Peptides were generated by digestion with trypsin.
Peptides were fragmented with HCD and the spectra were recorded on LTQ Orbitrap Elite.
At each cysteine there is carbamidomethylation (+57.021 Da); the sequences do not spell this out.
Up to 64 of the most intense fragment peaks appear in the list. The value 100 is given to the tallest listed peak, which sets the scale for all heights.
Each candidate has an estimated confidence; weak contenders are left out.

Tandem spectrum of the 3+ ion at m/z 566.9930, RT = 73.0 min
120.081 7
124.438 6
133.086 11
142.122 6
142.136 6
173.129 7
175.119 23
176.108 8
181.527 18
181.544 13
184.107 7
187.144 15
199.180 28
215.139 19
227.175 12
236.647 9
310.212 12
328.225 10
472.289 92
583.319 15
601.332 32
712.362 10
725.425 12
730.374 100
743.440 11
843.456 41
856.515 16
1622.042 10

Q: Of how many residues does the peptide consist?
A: Residues: 15.

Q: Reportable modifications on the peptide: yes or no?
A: No, none.

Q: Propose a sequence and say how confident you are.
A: ILTLTSNLLEEPLSR
Confidence: 0.99
Alternatives: none close

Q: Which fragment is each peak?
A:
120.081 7 ?
124.438 6 ?
133.086 11 ?
142.122 6 ?
142.136 6 ?
173.129 7 ?
175.119 23 y1
176.108 8 ?
181.527 18 ?
181.544 13 ?
184.107 7 ?
187.144 15 internal LT-CO
199.180 28 a2
215.139 19 internal LT
227.175 12 b2
236.647 9 y4++
310.212 12 b3-H2O
328.225 10 b3
472.289 92 y4
583.319 15 y5-H2O
601.332 32 y5
712.362 10 y6-H2O
725.425 12 b7-H2O
730.374 100 y6
743.440 11 b7
843.456 41 y7
856.515 16 b8
1622.042 10 ?

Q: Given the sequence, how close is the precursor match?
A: Theoretical m/z 566.9927; mass error +0.5 ppm.

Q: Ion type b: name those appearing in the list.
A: b2, b3, b7 and b8.